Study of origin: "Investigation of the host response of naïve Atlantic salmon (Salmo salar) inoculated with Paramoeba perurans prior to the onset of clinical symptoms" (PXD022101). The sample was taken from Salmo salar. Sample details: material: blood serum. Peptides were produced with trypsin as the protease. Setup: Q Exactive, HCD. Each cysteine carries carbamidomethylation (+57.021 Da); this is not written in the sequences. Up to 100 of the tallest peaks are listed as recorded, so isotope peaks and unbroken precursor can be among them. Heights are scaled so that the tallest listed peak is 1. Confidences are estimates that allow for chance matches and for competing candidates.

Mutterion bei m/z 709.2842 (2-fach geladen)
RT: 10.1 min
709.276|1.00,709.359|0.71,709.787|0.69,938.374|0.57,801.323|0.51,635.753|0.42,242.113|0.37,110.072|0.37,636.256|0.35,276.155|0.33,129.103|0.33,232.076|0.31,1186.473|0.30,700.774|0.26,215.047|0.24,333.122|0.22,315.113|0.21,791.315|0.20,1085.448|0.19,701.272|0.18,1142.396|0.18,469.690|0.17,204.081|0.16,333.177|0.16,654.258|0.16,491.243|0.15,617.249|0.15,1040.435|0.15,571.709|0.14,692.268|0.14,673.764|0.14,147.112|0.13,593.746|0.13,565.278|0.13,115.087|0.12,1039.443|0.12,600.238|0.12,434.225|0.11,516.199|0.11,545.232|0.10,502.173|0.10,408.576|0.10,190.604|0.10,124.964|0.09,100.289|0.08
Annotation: none
Likeliest peptide: unassigned